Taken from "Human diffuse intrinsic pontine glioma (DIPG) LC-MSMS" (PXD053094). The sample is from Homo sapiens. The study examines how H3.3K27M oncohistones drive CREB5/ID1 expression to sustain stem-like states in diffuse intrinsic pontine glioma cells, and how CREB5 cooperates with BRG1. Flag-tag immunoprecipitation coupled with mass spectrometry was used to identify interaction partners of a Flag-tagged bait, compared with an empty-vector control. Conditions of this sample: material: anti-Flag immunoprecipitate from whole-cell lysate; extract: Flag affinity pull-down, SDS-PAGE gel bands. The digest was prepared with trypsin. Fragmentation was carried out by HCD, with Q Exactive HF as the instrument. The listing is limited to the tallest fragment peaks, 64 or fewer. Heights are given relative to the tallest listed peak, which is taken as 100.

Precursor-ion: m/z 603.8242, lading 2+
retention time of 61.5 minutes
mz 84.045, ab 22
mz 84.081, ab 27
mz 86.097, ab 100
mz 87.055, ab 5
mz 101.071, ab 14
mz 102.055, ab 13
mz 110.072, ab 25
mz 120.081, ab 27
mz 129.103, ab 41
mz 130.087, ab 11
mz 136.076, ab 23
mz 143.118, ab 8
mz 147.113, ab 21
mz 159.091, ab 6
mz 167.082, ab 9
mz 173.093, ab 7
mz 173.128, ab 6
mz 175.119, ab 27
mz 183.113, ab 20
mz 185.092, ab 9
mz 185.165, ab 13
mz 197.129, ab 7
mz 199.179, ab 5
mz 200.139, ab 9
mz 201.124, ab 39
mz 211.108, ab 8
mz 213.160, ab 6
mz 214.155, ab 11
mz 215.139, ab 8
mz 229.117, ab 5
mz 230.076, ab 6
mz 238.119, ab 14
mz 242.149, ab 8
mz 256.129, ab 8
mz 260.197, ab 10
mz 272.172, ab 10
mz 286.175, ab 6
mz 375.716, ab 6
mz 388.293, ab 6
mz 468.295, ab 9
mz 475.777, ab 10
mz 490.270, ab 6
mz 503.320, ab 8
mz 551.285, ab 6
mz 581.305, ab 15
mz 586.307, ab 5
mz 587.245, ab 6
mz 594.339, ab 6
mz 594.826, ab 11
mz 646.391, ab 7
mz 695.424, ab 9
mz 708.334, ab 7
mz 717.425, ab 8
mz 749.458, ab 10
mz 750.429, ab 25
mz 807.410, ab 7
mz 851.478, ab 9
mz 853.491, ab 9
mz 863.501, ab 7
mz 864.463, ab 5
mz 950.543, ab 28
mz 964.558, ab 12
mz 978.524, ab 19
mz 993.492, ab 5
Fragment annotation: 147.113 y1, 260.197 y2, 388.293 y3, 503.320 y4, 749.458 y6, 863.501 y7, 978.524 y8, 229.117 b2, 129.103 y1-H2O, 130.087 y1-NH3, 211.108 b2-H2O, 587.245 b5-H2O, 102.055 a1, 201.124 a2, 490.270 internal FVDK, 84.045 Imm-E-H2O, 84.081 Imm-K-NH3, 86.097 Imm-L/I, 87.055 Imm-N, 120.081 Imm-F
Candidate sequences:
* EVDNFVDKLK: 99%
Modified residues: none | Elemental formula: C54H87N13O18 | Calculated monoisotopic mass: 1205.6292 Da | Precursor mass error: +3.8 ppm | Share of listed intensity explained: 46% | Bonds covered: 7 of 9 | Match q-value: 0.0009 | Taxon: Homo sapiens | Residues the ladder does not order: E1-V2, F5-V6